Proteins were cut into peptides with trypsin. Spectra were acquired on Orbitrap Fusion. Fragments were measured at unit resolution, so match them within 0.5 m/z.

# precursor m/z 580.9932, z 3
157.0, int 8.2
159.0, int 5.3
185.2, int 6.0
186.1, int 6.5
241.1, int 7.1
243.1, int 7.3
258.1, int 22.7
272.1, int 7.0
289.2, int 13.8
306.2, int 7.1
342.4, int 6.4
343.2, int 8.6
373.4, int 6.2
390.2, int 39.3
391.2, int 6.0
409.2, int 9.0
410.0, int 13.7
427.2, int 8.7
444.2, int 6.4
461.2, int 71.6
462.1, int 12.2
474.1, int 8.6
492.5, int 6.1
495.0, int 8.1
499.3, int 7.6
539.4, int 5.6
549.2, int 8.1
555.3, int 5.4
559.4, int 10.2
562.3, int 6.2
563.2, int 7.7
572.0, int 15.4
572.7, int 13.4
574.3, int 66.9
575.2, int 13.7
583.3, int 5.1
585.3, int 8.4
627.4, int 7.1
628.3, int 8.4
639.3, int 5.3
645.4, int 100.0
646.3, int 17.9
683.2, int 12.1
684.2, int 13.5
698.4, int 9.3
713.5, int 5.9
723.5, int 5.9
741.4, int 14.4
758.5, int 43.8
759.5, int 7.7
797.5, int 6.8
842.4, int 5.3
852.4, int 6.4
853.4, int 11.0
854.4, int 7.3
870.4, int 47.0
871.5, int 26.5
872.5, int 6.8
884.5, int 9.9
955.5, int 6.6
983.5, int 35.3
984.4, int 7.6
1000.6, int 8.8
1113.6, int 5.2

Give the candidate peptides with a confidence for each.
WVGGVELELIAIATGGR (very high)

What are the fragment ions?
258.1  a2
272.1  y3-NH3
289.2  y3
343.2  b3
390.2  y4
391.2  y4 isotope
444.2  y5-NH3
461.2  y5
462.1  y5 isotope
499.3  b5
574.3  y6
575.2  y6 isotope
627.4  y7-H2O
628.3  b6
645.4  y7
646.3  y7 isotope
741.4  b7
758.5  y8
759.5  y8 isotope
870.4  b8
983.5  b9
984.4  b9 isotope
1000.6  y10
1113.6  y11